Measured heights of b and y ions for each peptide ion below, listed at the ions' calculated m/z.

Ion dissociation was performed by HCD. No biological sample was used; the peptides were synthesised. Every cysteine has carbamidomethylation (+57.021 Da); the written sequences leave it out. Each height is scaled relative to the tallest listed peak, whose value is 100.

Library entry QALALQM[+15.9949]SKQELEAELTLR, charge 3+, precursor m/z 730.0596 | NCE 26
175.119 / 10.5 y1
200.103 / 31.6 b2
288.203 / 10.5 y2
313.187 / 31.6 b3
384.224 / 15.8 b4
389.251 / 21.1 y3
502.335 / 26.3 y4
622.819 / 15.8 b11^2+
631.377 / 42.1 y5
665.372 / 21.1 y11^2+
679.361 / 10.5 b12^2+
702.414 / 84.2 y6
708.888 / 15.8 y12^2+
743.882 / 5.3 b13^2+
779.401 / 5.3 b14^2+
782.406 / 47.4 y13^2+
831.457 / 100.0 y7
846.435 / 68.4 y14^2+
902.977 / 79.0 y15^2+
938.496 / 89.5 y16^2+
944.541 / 47.4 y8
987.529 / 10.5 b9
995.038 / 84.2 y17^2+
1030.556 / 21.1 y18^2+
1073.584 / 21.1 y9
1201.642 / 15.8 y10

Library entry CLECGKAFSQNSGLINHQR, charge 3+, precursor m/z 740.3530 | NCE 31
175.119 / 25.0 y1
220.622 / 3.0 y3^2+
274.122 / 85.0 b2
277.643 / 10.0 y4^2+
303.178 / 30.0 y2
334.185 / 13.0 y5^2+
390.727 / 10.0 y6^2+
403.165 / 62.0 b3
419.238 / 14.0 y7^2+
440.236 / 34.0 y3
462.754 / 18.0 y8^2+
483.712 / 2.0 b8^2+
519.776 / 18.0 y9^2+
554.279 / 93.0 y4
563.195 / 11.0 b4
583.805 / 9.0 y10^2+
591.258 / 4.0 b10^2+
620.217 / 5.0 b5
627.321 / 14.0 y11^2+
648.279 / 10.0 b11^2+
667.363 / 94.0 y5
691.795 / 6.0 b12^2+
700.855 / 13.0 y12^2+
720.306 / 3.0 b13^2+
736.374 / 23.0 y13^2+
748.312 / 7.0 b6
776.848 / 2.0 b14^2+
780.448 / 25.0 y6
800.421 / 10.0 y14^2+
819.349 / 14.0 b7
828.932 / 45.0 y15^2+
837.469 / 100.0 y7
908.947 / 62.0 y16^2+
924.501 / 66.0 y8
966.417 / 17.0 b8
973.469 / 88.0 y17^2+
1030.010 / 12.0 y18^2+
1038.544 / 56.0 y9
1053.449 / 7.0 b9
1166.603 / 10.0 y10
1181.508 / 7.0 b10
1253.635 / 18.0 y11
1400.703 / 9.0 y12
1471.740 / 8.0 y13

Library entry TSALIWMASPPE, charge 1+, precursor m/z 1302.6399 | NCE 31
245.113 / 27.0 y2
260.124 / 5.0 b3
342.166 / 100.0 y3
373.208 / 24.0 b4
429.198 / 6.0 y4
486.292 / 8.0 b5
672.372 / 6.0 b6
803.412 / 8.0 b7
874.449 / 6.0 b8

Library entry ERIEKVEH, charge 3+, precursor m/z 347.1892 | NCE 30
156.077 / 100.0 y1
285.119 / 31.0 y2
286.151 / 48.0 b2
378.224 / 10.0 b6^2+
384.188 / 34.0 y3
399.235 / 31.0 b3
512.283 / 10.0 y4
528.278 / 35.0 b4
656.373 / 10.0 b5